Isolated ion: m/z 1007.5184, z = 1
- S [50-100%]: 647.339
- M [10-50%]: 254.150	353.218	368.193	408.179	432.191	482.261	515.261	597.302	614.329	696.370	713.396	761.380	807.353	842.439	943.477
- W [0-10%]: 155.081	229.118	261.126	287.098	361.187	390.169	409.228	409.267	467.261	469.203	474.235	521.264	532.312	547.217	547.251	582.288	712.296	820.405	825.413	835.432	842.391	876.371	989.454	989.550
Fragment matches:
  647.339 y6+
  761.380 y7+
  361.187 b3+
  515.261 b5+
  614.329 b6+
  713.396 b7+
  842.439 b8+
  597.302 b6-NH3+
  696.370 b7-NH3+
  825.413 b8-NH3+
  155.081 internal-PG
  229.118 internal-VE
  254.150 internal-PGV
  353.218 internal-PGVV
  368.193 internal-VNPG
  482.261 internal-PGVVE
Likeliest peptide: FVNPGVVEF 0.99
Mods: none | Monoisotopic mass: 1006.5124 Da | Share of listed intensity explained: 59% | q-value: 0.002 | Protein match: Tetratricopeptide repeat protein 14 (TTC14, Q96N46) | Position in protein: 257-265 | Precursor neutral mass: 1006.511 Da
Apparently also in the isolation window: SINGDLM[Oxidation]EL, 1+, precursor 1007.47. Ions: y3+ 408.179, y4+ 521.264, y7+ 807.353, b8+ 876.371

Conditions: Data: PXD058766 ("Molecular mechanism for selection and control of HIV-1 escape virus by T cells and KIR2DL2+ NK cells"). Species listed for the study: Homo sapiens and Human immunodeficiency virus 1. Sample conditions: strain: CD4.221-C*12:02; material: B lymphoblastoid cells; treatment: HIV-1 NL4-3 PolV472A infection; genotype: virus Pol V472A mutant; time: 3 days post infection; extract: HLA class I peptides (W6/32 immunoprecipitation); fraction: odd fraction pool. Enzyme: none (no digestion step). Data were collected on Q Exactive HF.